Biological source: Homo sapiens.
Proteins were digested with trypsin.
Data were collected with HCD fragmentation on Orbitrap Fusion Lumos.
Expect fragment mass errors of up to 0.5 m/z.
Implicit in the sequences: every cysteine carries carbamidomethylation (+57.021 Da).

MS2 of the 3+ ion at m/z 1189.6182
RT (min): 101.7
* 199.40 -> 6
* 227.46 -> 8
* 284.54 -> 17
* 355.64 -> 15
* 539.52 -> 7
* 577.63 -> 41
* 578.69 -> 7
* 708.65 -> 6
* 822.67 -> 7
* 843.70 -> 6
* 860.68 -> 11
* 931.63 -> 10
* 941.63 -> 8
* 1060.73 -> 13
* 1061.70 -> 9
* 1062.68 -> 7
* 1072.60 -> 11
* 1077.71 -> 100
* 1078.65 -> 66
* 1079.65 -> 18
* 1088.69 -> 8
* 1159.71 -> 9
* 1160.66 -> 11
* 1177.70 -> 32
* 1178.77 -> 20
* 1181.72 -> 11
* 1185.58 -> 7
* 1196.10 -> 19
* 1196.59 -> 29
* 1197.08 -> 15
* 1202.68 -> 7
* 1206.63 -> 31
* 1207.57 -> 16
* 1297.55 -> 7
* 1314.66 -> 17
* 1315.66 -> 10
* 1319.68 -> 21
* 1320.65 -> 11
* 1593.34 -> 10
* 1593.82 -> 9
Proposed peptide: LIGVPESDVENGTKLENTLQDIIQENFPNLAR, 0.60 / other, 0.40
Observed mass: 3565.833 Da
Peak assignments:
* 199.40 -> 6 "a2"
* 227.46 -> 8 "unassigned"
* 284.54 -> 17 "unassigned"
* 355.64 -> 15 "unassigned"
* 539.52 -> 7 "unassigned"
* 577.63 -> 41 "b11++"
* 578.69 -> 7 "unassigned"
* 708.65 -> 6 "unassigned"
* 822.67 -> 7 "unassigned"
* 843.70 -> 6 "y22+++"
* 860.68 -> 11 "unassigned"
* 931.63 -> 10 "unassigned"
* 941.63 -> 8 "unassigned"
* 1060.73 -> 13 "b20-H2O++"
* 1061.70 -> 9 "unassigned"
* 1062.68 -> 7 "unassigned"
* 1072.60 -> 11 "unassigned"
* 1077.71 -> 100 "unassigned"
* 1078.65 -> 66 "unassigned"
* 1079.65 -> 18 "unassigned"
* 1088.69 -> 8 "y9"
* 1159.71 -> 9 "unassigned"
* 1160.66 -> 11 "unassigned"
* 1177.70 -> 32 "unassigned"
* 1178.77 -> 20 "unassigned"
* 1181.72 -> 11 "unassigned"
* 1185.58 -> 7 "unassigned"
* 1196.10 -> 19 "unassigned"
* 1196.59 -> 29 "unassigned"
* 1197.08 -> 15 "unassigned"
* 1202.68 -> 7 "unassigned"
* 1206.63 -> 31 "unassigned"
* 1207.57 -> 16 "unassigned"
* 1297.55 -> 7 "y11-NH3"
* 1314.66 -> 17 "y11"
* 1315.66 -> 10 "y11 13C"
* 1319.68 -> 21 "unassigned"
* 1320.65 -> 11 "unassigned"
* 1593.34 -> 10 "unassigned"
* 1593.82 -> 9 "unassigned"